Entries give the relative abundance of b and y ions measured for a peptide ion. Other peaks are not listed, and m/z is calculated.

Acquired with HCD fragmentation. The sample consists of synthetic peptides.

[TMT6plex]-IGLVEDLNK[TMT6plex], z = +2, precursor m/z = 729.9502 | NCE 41
* 343.254 65 (b(1)+)
* 376.276 59 (y(1)+)
* 400.276 97 (b(2)+)
* 490.319 48 (y(2)+)
* 513.360 100 (b(3)+)
* 603.403 72 (y(3)+)
* 612.428 38 (b(4)+)
* 718.430 27 (y(4)+)
* 741.471 23 (b(5)+)
* 847.472 27 (y(5)+)
* 856.498 85 (b(6)+)
* 946.541 18 (y(6)+)
* 969.582 11 (b(7)+)
* 1059.625 5 (y(7)+)
* 1083.625 8 (b(8)+)
* 1116.646 23 (y(8)+)

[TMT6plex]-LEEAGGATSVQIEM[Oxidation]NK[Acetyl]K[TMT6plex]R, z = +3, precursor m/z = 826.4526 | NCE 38
* 175.119 89 (y(1)+)
* 266.692 10 (y(2)++)
* 343.254 100 (b(1)+)
* 351.745 13 (y(3)++)
* 408.766 26 (y(4)++)
* 472.297 84 (b(2)+)
* 482.284 11 (y(5)++)
* 532.377 9 (y(2)+)
* 601.339 80 (b(3)+)
* 603.347 5 (y(7)++)
* 672.377 46 (b(4)+)
* 702.482 8 (y(3)+)
* 729.398 26 (b(5)+)
* 786.419 66 (b(6)+)
* 810.951 3 (y(11)++)
* 816.525 12 (y(4)+)
* 857.457 51 (b(7)+)
* 874.980 3 (y(13)++)
* 903.491 4 (y(14)++)
* 939.009 4 (y(15)++)
* 958.504 21 (b(8)+)
* 1003.531 4 (y(16)++)
* 1045.536 30 (b(9)+)
* 1068.052 3 (y(17)++)
* 1092.603 18 (y(6)+)
* 1144.605 19 (b(10)+)
* 1152.120 5 (b(17)++)
* 1205.687 3 (y(7)+)
* 1272.663 18 (b(11)+)
* 1333.746 3 (y(8)+)
* 1385.747 5 (b(12)+)
* 1514.790 4 (b(13)+)

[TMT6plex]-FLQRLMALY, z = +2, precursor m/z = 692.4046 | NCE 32
* 182.081 11 (y(1)+)
* 295.165 12 (y(2)+)
* 366.202 1 (y(3)+)
* 377.239 17 (b(1)+)
* 387.745 18 (b(4)++)
* 444.287 7 (b(5)++)
* 490.323 12 (b(2)+)
* 509.807 24 (b(6)++)
* 545.326 59 (b(7)++)
* 601.868 100 (b(8)++)
* 618.381 8 (b(3)+)
* 766.428 5 (y(6)+)
* 774.482 3 (b(4)+)
* 887.566 2 (b(5)+)
* 894.487 10 (y(7)+)
* 1007.571 25 (y(8)+)
* 1018.607 5 (b(6)+)
* 1089.644 13 (b(7)+)
* 1202.728 4 (b(8)+)

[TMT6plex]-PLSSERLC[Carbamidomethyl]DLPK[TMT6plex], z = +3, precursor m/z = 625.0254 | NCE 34
* 237.168 6 (y(2)++)
* 376.276 23 (y(1)+)
* 440.307 7 (b(2)+)
* 450.261 11 (b(6)++)
* 473.328 57 (y(2)+)
* 506.803 3 (b(7)++)
* 527.339 5 (b(3)+)
* 565.831 12 (y(7)++)
* 586.413 43 (y(3)+)
* 586.818 3 (b(8)++)
* 614.371 4 (b(4)+)
* 644.332 100 (b(9)++)
* 673.869 4 (y(9)++)
* 700.874 9 (b(10)++)
* 701.440 5 (y(4)+)
* 717.385 7 (y(10)++)
* 743.414 6 (b(5)+)
* 773.927 6 (y(11)++)
* 861.470 4 (y(5)+)
* 974.554 3 (y(6)+)
* 1287.656 2 (b(9)+)

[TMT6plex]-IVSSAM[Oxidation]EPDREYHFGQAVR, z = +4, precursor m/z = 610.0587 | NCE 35
* 175.119 25 (y(1)+)
* 274.187 3 (y(2)+)
* 339.190 3 (y(6)++)
* 343.254 18 (b(1)+)
* 345.224 11 (y(3)+)
* 407.720 12 (y(7)++)
* 421.551 4 (y(10)+++)
* 442.323 17 (b(2)+)
* 473.283 13 (y(4)+)
* 489.251 6 (y(8)++)
* 492.244 12 (y(12)+++)
* 529.355 14 (b(3)+)
* 530.305 100 (y(5)+)
* 587.621 4 (b(13)+++)
* 616.387 32 (b(4)+)
* 631.823 11 (y(10)++)
* 636.643 2 (b(14)+++)
* 655.651 3 (b(15)+++)
* 666.345 5 (b(10)++)
* 677.373 94 (y(6)+)
* 687.424 43 (b(5)+)
* 689.337 5 (y(11)++)
* 698.337 4 (b(16)+++)
* 698.994 2 (y(18)+++)
* 722.016 2 (b(17)+++)
* 730.866 29 (b(11)++)
* 737.863 63 (y(12)++)
* 802.384 15 (y(13)++)
* 812.398 62 (b(12)++)
* 814.432 8 (y(7)+)
* 834.459 5 (b(6)+)
* 875.902 6 (y(14)++)
* 880.927 14 (b(13)++)
* 911.420 2 (y(15)++)
* 954.937 2 (y(16)++)
* 963.502 5 (b(7)+)
* 977.495 4 (y(8)+)
* 998.453 3 (y(17)++)
* 1047.987 3 (y(18)++)
* 1060.555 2 (b(8)+)
* 1106.538 3 (y(9)+)
* 1175.582 2 (b(9)+)

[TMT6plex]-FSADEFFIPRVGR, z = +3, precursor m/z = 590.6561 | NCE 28
* 175.119 7 (y(1)+)
* 292.685 11 (y(5)++)
* 331.209 2 (y(3)+)
* 349.227 5 (y(6)++)
* 377.239 5 (b(1)+)
* 422.761 3 (y(7)++)
* 496.295 54 (y(8)++)
* 560.817 100 (y(9)++)
* 584.363 20 (y(5)+)
* 650.335 44 (b(4)+)
* 653.849 3 (y(11)++)
* 697.365 8 (y(12)++)
* 720.380 3 (b(10)++)
* 779.377 30 (b(5)+)
* 798.425 8 (b(12)++)
* 926.446 15 (b(6)+)
* 1073.514 10 (b(7)+)
* 1186.598 3 (b(8)+)

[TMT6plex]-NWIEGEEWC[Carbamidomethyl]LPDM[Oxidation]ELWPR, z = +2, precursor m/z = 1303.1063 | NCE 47
* 175.119 15 (y(1)+)
* 272.172 29 (y(2)+)
* 344.213 100 (b(1)+)
* 458.251 6 (y(3)+)
* 530.292 38 (b(2)+)
* 571.335 12 (y(4)+)
* 643.377 14 (b(3)+)
* 700.378 4 (y(5)+)
* 772.419 11 (b(4)+)
* 829.441 5 (b(5)+)
* 958.483 7 (b(6)+)
* 1087.526 6 (b(7)+)
* 1273.605 1 (b(8)+)

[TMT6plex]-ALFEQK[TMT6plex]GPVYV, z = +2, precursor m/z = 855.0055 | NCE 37
* 281.150 15 (y(2)+)
* 301.207 100 (b(1)+)
* 414.291 72 (b(2)+)
* 477.271 5 (y(4)+)
* 534.292 2 (y(5)+)
* 561.360 38 (b(3)+)
* 588.363 60 (b(6)++)
* 616.874 82 (b(7)++)
* 665.400 34 (b(8)++)
* 690.402 50 (b(4)+)
* 714.934 94 (b(9)++)
* 796.466 37 (b(10)++)
* 818.461 27 (b(5)+)
* 891.550 19 (y(6)+)
* 1019.609 20 (y(7)+)
* 1148.651 10 (y(8)+)
* 1175.719 5 (b(6)+)
* 1232.740 4 (b(7)+)
* 1295.720 13 (y(9)+)
* 1408.804 11 (y(10)+)